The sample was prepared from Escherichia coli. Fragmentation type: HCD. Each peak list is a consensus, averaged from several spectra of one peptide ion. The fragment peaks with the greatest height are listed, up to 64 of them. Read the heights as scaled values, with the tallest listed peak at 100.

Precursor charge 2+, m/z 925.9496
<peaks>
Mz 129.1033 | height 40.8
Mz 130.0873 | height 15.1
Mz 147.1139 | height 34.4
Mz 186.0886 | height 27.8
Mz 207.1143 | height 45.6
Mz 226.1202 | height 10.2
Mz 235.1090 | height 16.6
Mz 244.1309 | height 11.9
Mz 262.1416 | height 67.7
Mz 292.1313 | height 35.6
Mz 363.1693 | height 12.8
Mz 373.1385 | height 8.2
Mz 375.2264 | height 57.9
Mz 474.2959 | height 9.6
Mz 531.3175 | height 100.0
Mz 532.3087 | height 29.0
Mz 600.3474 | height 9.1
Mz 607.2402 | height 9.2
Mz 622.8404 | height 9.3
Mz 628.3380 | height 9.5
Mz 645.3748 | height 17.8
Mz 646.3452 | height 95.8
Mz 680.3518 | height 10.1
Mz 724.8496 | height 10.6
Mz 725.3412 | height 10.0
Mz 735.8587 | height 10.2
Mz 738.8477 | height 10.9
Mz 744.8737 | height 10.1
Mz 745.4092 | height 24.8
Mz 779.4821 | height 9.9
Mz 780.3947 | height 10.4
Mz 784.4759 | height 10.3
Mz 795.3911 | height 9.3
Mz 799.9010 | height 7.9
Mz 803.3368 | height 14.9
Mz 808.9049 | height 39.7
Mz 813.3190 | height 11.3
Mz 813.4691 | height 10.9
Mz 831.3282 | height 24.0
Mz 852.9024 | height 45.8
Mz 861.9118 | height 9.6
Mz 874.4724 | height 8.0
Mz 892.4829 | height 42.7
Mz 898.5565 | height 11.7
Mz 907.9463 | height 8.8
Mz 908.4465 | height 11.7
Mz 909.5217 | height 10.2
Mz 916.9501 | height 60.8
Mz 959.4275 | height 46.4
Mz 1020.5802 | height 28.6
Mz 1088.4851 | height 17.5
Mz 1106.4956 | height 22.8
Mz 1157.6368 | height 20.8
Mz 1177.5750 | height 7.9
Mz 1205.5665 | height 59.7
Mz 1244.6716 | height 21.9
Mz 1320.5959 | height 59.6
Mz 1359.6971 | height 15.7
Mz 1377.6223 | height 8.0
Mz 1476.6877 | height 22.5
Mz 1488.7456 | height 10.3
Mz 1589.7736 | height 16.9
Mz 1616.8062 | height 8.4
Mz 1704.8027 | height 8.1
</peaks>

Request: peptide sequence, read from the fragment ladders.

The uncharged mass of the precursor at m/z 925.9496 (2+) is 1849.885 Da.

Starting from water plus a proton (19.018), the y series reads from the C-terminus:
y1 147.1139: +128.0961 = K
y2 262.1416: +115.0277 = D
y3 375.2264: +113.0848 = L/I
y4 474.2959: +99.0695 = V
y5 531.3175: +57.0216 = G
y6 646.3452: +115.0277 = perhaps D
y7 745.4092: +99.0640 = V
y8 892.4829: +147.0737 = F
y9 1020.5802: +128.0973 = K
y10 1157.6368: +137.0566 = H
y11 1244.6716: +87.0348 = S
y12 1359.6971: +115.0255 = D
y13 1488.7456: +129.0485 = E
y(n) 1616.8062: +128.0606 = a gap, perhaps Q, or A + G
What is left from the last y ion to MH+: 234.09 = a gap, perhaps A + Y, or F + S, or M(+15.99) + S

Here is the b series, read from the N-terminus and starting from a proton (1.007):
b2 235.1090: +234.1017 = a gap, perhaps A + Y, or F + S, or H + P
b3 292.1313: +57.0223 = G
b4 363.1693: +71.0380 = A
b6 607.2402: +244.0709 = a gap, perhaps D + E, or M(+15.99) + P
b8 831.3282: +224.0880 = a gap, perhaps H + S
b9 959.4275: +128.0993 = K
b10 1106.4956: +147.0681 = F
b11 1205.5665: +99.0709 = V
b12 1320.5959: +115.0294 = perhaps D
b13 1377.6223: +57.0264 = G
b14 1476.6877: +99.0654 = V
b15 1589.7736: +113.0859 = L/I
b16 1704.8027: +115.0291 = D
Interval from the last b ion to the full peptide (MH+ less H2O): 128.08 = K

So far the sequence reads [gap 234.1017]GAEDSHKFV[gap 115.0294]GVLDK, with masses in place of the unread parts. L = Leu or Ile.

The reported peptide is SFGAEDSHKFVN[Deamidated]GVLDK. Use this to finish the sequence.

SF weighs 234.100, for the gap of 234.1017.
N[Deamidated] weighs 115.027, for the gap of 115.0294.
Peptide mass: 1849.885 Da (calculated).

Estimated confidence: 0.99
What each peak is:
* 129.1033 = y1-H2O+
* 130.0873 = y1-NH3+
* 147.1139 = y1+
* 207.1143 = a2+
* 235.1090 = b2+
* 244.1309 = y2-H2O+
* 262.1416 = y2+
* 292.1313 = b3+
* 363.1693 = b4+
* 373.1385 = internal GAED
* 375.2264 = y3+
* 474.2959 = y4+
* 531.3175 = y5+
* 607.2402 = b6+
* 622.8404 = y11++
* 628.3380 = y6-H2O+
* 646.3452 = y6+
* 680.3518 = y12++
* 738.8477 = b14++
* 744.8737 = y13++
* 745.4092 = y7+
* 780.3947 = y14++
* 795.3911 = b15++
* 799.9010 = y15-H2O++
* 803.3368 = a8+
* 808.9049 = y15++
* 813.3190 = b8-H2O+
* 831.3282 = b8+
* 852.9024 = b16++
* 874.4724 = y8-H2O+
* 892.4829 = y8+
* 916.9501 = precursor-H2O++
* 959.4275 = b9+
* 1020.5802 = y9+
* 1088.4851 = b10-H2O+
* 1106.4956 = b10+
* 1157.6368 = y10+
* 1177.5750 = a11+
* 1205.5665 = b11+
* 1244.6716 = y11+
* 1320.5959 = b12+
* 1359.6971 = y12+
* 1377.6223 = b13+
* 1476.6877 = b14+
* 1488.7456 = y13+
* 1589.7736 = b15+
* 1616.8062 = y15+
* 1704.8027 = b16+